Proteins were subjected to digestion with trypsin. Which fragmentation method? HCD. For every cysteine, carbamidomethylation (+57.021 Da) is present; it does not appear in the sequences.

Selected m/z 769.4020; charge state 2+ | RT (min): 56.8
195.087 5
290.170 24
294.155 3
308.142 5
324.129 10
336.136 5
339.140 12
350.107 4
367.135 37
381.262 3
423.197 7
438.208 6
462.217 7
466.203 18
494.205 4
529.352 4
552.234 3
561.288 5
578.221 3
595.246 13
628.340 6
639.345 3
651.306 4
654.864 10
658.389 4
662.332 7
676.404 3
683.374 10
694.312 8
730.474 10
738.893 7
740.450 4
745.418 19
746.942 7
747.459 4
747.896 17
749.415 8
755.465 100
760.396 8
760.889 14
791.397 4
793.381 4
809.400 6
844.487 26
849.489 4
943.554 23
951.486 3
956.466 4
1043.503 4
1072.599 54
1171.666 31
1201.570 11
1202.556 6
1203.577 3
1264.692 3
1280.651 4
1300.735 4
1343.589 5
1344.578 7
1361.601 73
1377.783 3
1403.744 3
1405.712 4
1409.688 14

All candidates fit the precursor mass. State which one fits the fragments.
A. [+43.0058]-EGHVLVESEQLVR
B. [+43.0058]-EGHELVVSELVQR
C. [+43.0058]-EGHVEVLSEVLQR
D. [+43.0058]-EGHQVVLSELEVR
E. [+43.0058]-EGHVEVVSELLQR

E
Matches among the b and y ions: 6 for A, 4 for B, 10 for C, 4 for D and 13 for E.

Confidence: 99%
Fragment ions:
ion	m/z
y9	1072.599
b3	367.135
y10	1171.666
y7	844.487
y8	943.554
y6	745.418
b4	466.203
prec-NH3++	760.889
b5	595.246
a3	339.140
y11++	654.864
y12++	683.374
b6	694.312
prec-H2O++	760.396
internal GHVE	423.197
a4	438.208
internal GH	195.087
y5	658.389
b7	793.381
internal GHV	294.155